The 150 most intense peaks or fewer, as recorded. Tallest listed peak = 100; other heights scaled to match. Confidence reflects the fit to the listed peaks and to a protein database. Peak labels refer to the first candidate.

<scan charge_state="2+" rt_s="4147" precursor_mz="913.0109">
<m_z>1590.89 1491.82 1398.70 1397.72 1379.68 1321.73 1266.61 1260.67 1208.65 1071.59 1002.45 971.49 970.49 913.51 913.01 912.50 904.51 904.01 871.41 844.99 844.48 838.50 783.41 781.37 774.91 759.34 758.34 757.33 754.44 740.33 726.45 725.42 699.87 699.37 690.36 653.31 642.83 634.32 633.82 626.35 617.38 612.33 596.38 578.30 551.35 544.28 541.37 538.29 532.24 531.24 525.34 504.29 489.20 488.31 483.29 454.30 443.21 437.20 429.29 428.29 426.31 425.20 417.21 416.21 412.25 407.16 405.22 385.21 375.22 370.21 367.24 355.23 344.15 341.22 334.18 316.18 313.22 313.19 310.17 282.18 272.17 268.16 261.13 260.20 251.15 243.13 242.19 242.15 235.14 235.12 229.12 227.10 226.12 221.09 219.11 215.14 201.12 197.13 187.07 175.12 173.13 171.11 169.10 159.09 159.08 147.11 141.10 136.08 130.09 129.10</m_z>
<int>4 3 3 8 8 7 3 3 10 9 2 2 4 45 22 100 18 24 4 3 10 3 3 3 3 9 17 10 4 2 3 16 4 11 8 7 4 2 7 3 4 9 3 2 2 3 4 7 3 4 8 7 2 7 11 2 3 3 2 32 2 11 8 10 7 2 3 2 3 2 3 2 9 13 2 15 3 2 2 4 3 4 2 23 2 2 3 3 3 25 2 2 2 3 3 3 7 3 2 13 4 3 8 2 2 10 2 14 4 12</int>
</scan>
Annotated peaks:
* 129.10 = y1-H2O
* 130.09 = y1-NH3
* 141.10 = PA-CO internal
* 147.11 = y1
* 169.10 = PA internal
* 171.11 = VA internal
* 197.13 = PV internal
* 215.14 = EL-CO internal
* 235.12 = b2
* 242.19 = y2-H2O
* 243.13 = EL internal
* 251.15 = LH internal
* 260.20 = y2
* 268.16 = PVA internal
* 282.18 = LPA internal
* 313.22 = y3-H2O
* 316.18 = b3-H2O
* 334.18 = b3
* 367.24 = PVAV internal
* 405.22 = b4
* 428.29 = y4
* 429.29 = y4 iso1
* 504.29 = b5
* 541.37 = y5
* 578.30 = b11^2
* 617.38 = b6
* 633.82 = b12-H2O^2
* 634.32 = b12-H2O^2 iso1
* 642.83 = b12^2
* 690.36 = b13-H2O^2
* 699.37 = b13^2
* 699.87 = b13^2 iso1
* 754.44 = b7
* 783.41 = b15^2
* 844.48 = y16^2
* 844.99 = y16^2 iso1
* 904.01 = p-H2O^2
* 904.51 = p-H2O^2 iso1
* 913.01 = p^2
* 913.51 = p^2 iso1
* 1071.59 = y10
* 1208.65 = y11
* 1321.73 = y12
* 1397.72 = b13
* 1491.82 = y14
* 1590.89 = y15
Sequences that fit:
1) HPVAVLHGLC(+57.02)AELPALK [very strong]
Molecular formula: C83H137N23O21S; Theoretical neutral mass: 1824.0080 Da; Precursor mass error: -0.4 ppm; Matched intensity: 49%; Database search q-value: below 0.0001; From protein: Uncharacterized protein (MXAN_0584, Q1DES1); Species: Myxococcus xanthus; Stretches of unproven order: G8-A11, P14-A15

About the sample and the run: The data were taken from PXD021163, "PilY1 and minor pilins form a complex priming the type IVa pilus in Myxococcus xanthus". The material is from Myxococcus xanthus DK 1622. Sample conditions: strain: DK1622 derivative. Protein digestion was performed with trypsin. Instrument for these spectra: Q Exactive.